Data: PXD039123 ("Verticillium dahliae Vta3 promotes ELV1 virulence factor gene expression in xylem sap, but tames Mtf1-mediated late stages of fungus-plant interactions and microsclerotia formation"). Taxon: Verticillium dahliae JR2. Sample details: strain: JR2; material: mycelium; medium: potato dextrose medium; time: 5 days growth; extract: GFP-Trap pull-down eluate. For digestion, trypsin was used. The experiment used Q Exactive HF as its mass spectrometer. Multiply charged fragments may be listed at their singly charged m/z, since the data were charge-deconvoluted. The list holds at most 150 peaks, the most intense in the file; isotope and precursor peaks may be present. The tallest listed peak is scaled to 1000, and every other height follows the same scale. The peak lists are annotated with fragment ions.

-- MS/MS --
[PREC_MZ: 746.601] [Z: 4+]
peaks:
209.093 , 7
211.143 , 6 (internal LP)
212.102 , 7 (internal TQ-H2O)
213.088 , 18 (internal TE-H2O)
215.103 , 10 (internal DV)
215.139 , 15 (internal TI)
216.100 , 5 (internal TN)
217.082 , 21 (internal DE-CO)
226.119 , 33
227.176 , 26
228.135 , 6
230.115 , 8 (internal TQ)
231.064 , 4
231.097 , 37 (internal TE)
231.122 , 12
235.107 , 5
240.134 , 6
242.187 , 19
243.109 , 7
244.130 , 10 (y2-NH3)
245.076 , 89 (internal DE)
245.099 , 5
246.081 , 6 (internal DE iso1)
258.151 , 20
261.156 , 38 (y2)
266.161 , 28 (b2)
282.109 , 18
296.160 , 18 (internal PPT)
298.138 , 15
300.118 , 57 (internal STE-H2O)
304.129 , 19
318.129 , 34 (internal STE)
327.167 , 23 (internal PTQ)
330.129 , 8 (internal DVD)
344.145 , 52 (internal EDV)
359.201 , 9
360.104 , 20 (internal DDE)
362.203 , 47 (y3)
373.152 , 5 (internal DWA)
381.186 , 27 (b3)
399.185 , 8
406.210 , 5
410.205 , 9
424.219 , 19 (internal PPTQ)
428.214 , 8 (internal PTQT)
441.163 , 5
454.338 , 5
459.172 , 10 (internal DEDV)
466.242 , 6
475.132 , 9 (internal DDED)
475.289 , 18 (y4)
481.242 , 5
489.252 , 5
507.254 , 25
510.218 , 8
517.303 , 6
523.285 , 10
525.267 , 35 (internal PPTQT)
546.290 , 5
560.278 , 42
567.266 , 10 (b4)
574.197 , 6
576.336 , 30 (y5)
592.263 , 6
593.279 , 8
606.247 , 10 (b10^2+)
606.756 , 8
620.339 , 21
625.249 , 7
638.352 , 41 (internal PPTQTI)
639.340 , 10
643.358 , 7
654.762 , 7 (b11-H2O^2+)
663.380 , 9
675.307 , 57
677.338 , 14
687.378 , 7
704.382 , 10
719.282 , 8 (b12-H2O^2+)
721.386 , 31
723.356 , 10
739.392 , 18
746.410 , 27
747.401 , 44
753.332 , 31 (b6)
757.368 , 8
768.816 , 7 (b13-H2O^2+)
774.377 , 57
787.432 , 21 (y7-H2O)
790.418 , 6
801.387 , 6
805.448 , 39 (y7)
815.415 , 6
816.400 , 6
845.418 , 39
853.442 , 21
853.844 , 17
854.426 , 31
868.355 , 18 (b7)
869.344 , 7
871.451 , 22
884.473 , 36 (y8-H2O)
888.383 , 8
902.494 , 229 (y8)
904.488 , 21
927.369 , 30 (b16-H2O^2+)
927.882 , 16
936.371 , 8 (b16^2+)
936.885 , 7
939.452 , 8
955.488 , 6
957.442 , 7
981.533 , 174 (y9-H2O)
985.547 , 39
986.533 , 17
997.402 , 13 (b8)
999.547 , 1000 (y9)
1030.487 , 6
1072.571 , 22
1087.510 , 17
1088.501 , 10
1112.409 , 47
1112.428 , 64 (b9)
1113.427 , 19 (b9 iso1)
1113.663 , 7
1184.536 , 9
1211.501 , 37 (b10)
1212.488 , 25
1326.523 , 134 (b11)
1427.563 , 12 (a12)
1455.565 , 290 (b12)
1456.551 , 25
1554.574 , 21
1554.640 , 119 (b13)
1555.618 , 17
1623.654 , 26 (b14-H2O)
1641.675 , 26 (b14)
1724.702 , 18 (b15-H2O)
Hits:
1. KHDWADDEDVDEVSTELPPTQTITNK | confident
PTMs: none; Chemical formula: C127H195N33O50; Cleavages seen: 20 of 25; Source protein: Eukaryotic translation initiation factor 3 subunit G (TIF35, A0A2J8CSD4); Neutral mass: 2982.375 Da; Order taken from the database: K1-H2, A5-D6, T15-E16, T20-Q21, N25-K26